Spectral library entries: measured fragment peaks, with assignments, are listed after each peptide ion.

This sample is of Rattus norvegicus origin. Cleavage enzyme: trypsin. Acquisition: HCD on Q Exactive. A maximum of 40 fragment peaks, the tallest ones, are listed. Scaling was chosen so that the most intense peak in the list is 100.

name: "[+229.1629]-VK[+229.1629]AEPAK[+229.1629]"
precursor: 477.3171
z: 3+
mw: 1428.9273
mz: [110.072, 173.149, 175.119, 186.153, 230.170, 301.244, 329.239, 329.755, 343.752, 365.273, 376.276, 379.269, 402.219, 429.794, 443.792, 445.301, 447.312, 492.318, 532.377, 536.843, 544.366, 551.355, 552.314, 565.282, 600.890, 629.403, 636.909, 637.409, 637.913, 638.412, 666.328, 673.407, 731.458, 732.458, 744.446, 798.410, 799.407, 886.578, 1119.702, 1121.695]
intensity: [11, 9, 26, 6, 59, 9, 11, 6, 13, 9, 22, 7, 12, 34, 41, 32, 9, 6, 6, 7, 49, 21, 13, 8, 13, 9, 6, 11, 74, 100, 15, 5, 9, 13, 10, 12, 14, 9, 21, 24]
ion: [null, null, null, null, "tag ion", "a1", "b1", null, "b2++", null, "y1", "b3++", null, null, "b4++", null, "y2", "b5++", null, null, "y3", "y6++", null, null, null, null, null, null, null, null, null, "y4", null, null, "y5", null, null, "b4", null, null]
How sure: 99%

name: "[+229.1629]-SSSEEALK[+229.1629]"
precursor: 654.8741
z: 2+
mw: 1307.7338
mz: [110.072, 173.150, 175.119, 188.160, 230.170, 238.624, 238.635, 289.208, 317.202, 338.183, 376.275, 400.820, 400.851, 400.877, 401.088, 401.122, 401.147, 401.169, 401.406, 401.429, 430.288, 489.361, 560.397, 620.309, 622.853, 623.349, 645.870, 689.438, 749.349, 820.386, 905.515, 933.474, 992.546, 1079.584, 1091.565, 1133.592, 1150.614, 1151.618, 1153.624, 1154.623]
intensity: [17, 5, 20, 7, 100, 13, 4, 13, 18, 7, 44, 4, 7, 5, 11, 19, 11, 9, 5, 4, 5, 18, 11, 17, 14, 36, 13, 5, 31, 37, 6, 20, 12, 7, 12, 6, 28, 32, 26, 42]
ion: [null, null, null, null, "tag ion", null, null, "a1", "b1", null, "y1", null, null, null, null, null, null, null, null, null, null, "y2", "y3", "b4", null, null, "prec-H2O++", "y4", "b5", "b6", "y6", "b7", "y7", null, null, null, null, null, null, null]
How sure: 99%

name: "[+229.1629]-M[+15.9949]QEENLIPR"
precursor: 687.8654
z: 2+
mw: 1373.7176
mz: [110.072, 140.082, 158.092, 173.149, 175.119, 230.170, 255.145, 272.171, 313.207, 385.255, 387.255, 441.266, 471.286, 570.308, 577.329, 608.839, 612.383, 612.847, 613.340, 620.348, 647.355, 655.866, 680.353, 699.351, 741.425, 772.398, 795.436, 813.393, 870.466, 877.392, 898.482, 926.476, 990.470, 998.523, 1039.562, 1077.520, 1081.562, 1138.585, 1155.609, 1156.607]
intensity: [6, 2, 2, 2, 6, 12, 11, 11, 2, 2, 3, 2, 2, 4, 4, 2, 5, 3, 19, 3, 2, 100, 3, 4, 2, 2, 2, 11, 2, 4, 2, 12, 3, 4, 6, 2, 5, 4, 13, 21]
ion: [null, null, "y1-NH3", null, "y1", "tag ion", "y2-NH3", "y2", null, "y3", null, "b2-CH4SO", null, "b3-CH4SO", null, null, "y5", null, null, null, null, "prec-CH4SO++", null, "b4-CH4SO", "y6", null, null, "b5-CH4SO", "y7", "b5", null, "b6-CH4SO", "b6", "y8", "b7-CH4SO", null, null, null, null, null]
How sure: 99%

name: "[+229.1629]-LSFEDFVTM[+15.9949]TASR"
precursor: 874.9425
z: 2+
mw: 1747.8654
mz: [120.081, 175.119, 230.170, 245.124, 315.259, 333.188, 343.254, 376.275, 402.291, 430.286, 442.204, 491.257, 501.359, 529.354, 546.381, 642.438, 706.396, 756.482, 775.453, 820.927, 821.424, 827.517, 833.936, 842.940, 864.457, 866.506, 940.497, 968.492, 979.487, 1067.559, 1107.601, 1203.657, 1255.600, 1342.626, 1455.707, 1527.745, 1528.746, 1529.757, 1530.754, 1591.906]
intensity: [10, 13, 60, 6, 14, 8, 17, 15, 6, 12, 5, 18, 13, 13, 27, 7, 7, 8, 5, 8, 36, 6, 8, 100, 21, 5, 12, 17, 6, 10, 6, 13, 5, 17, 5, 8, 9, 16, 20, 20]
ion: ["F immonium", "y1", "tag ion", "y2-NH3", "a1", "y3", "b1", null, "a2", "b2", null, null, null, null, null, null, "b4", null, null, null, "b5", null, null, "prec-CH4SO++", "y8-CH4SO", null, "a6", "b6", "y9-CH4SO", "b7", null, null, "y11-CH4SO", "y12-CH4SO", null, null, null, null, null, null]
How sure: 99%